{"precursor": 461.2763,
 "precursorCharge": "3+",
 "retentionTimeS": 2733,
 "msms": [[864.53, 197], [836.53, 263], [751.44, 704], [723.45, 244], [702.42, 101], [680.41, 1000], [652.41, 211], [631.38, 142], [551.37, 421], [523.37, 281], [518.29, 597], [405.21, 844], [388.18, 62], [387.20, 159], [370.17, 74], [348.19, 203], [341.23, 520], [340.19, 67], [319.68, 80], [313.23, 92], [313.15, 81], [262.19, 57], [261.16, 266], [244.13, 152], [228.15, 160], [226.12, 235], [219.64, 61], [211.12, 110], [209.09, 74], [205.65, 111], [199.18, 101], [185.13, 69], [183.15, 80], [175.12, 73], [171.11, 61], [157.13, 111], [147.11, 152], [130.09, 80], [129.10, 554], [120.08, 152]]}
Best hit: ARLPLEALLGSNK (high)
Molecular formula: C61H108N18O18 | Calculated mass: 1380.8089 Da | Precursor error: -1.3 ppm | Share of listed intensity explained: 88% | Bonds covered: 11 of 12 | Measured neutral mass: 1380.807 Da | Order not shown by the fragments: A1-R2
Labelled peaks: b6 = 680.41, y4 = 405.21, b7 = 751.44, y5 = 518.29, y1-H2O = 129.10, b3 = 341.23, b5 = 551.37, a5 = 523.37, y2 = 261.16, a8 = 836.53, a7 = 723.45, a6 = 652.41, y3 = 348.19, b8 = 864.53, b2 = 228.15, y4-H2O = 387.20, y1 = 147.11, y2-NH3 = 244.13, y6 = 631.38, int. AL-CO = 157.13, b2-NH3 = 211.12, y7 = 702.42, a3 = 313.23, y1-NH3 = 130.09, int. AL = 185.13, int. PLE = 340.19, y4-NH3 = 388.18, b4²⁺ = 219.64, int. LG = 171.11

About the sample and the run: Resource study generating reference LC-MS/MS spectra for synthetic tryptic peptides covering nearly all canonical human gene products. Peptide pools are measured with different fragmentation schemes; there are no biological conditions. The sample: run type: standard. Ion dissociation was performed by HCD. No biological sample was used; the peptides were synthesised.